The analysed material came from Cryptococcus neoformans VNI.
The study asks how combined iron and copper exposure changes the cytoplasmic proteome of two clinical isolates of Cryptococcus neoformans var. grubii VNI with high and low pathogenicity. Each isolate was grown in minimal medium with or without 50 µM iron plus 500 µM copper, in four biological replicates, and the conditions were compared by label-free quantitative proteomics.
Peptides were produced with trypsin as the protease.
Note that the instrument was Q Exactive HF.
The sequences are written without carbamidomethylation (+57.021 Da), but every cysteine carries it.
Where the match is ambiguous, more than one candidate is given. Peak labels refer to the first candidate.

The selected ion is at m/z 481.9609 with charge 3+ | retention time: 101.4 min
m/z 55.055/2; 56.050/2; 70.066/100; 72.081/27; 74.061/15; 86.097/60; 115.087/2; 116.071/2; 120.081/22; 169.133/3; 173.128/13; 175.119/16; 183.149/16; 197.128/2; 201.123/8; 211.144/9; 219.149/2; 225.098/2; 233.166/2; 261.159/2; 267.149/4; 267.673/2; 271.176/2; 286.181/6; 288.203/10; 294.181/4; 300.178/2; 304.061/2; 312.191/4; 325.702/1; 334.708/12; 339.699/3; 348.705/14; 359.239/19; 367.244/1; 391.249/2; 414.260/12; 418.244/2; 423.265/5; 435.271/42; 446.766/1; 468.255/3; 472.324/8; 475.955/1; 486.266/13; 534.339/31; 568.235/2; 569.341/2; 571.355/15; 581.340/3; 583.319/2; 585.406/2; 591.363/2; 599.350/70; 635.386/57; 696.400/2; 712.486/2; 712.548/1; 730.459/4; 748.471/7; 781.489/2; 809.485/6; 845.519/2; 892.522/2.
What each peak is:
| m/z | ion |
|---|---|
| 175.12 | y1+ +R |
| 288.20 | y2+ +L |
| 435.27 | y3+ +F |
| 534.34 | y4+ +V |
| 267.67 | y4++ |
| 635.39 | y5+ +T |
| 748.47 | y6+ +L |
| 845.52 | y7+ +P |
| 423.27 | y7++ |
| 486.27 | b4+ |
| 599.35 | b5+ +L |
| 300.18 | b5++ |
| 696.40 | b6+ +P |
| 348.71 | b6++ |
| 809.49 | b7+ +L |
| 271.18 | y2-NH3+ |
| 418.24 | y3-NH3+ |
| 730.46 | y6-H2O+ |
| 414.26 | y7-H2O++ |
| 468.26 | b4-H2O+ |
| 581.34 | b5-H2O+ |
| 339.70 | b6-H2O++ |
| 892.52 | b8-H2O+ |
| 446.77 | b8-H2O++ |
| 571.36 | a5+ |
| 781.49 | a7+ |
| 475.96 | parent-H2O+++ |
| 173.13 | SL-CO internal |
| 183.15 | LP-CO internal |
| 201.12 | SL internal |
| 211.14 | LP internal |
| 233.17 | FL-CO internal |
| 261.16 | FL internal |
| 294.18 | PLT-H2O internal |
| 312.19 | PLT internal |
| 70.07 | immonium P |
| 72.08 | immonium V |
| 74.06 | immonium T |
| 86.10 | immonium L/I |
| 120.08 | immonium F |
Candidate peptides: {"LRESLPLTVFLR": "secure"}
Elemental formula: C67H114N18O17 | Theoretical neutral mass: 1442.8609 Da | Mass error: -0.0 ppm | Explained intensity: 88% | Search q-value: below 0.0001 | Source protein: 40S ribosomal protein S4 (CNAG_00640, J9VF99)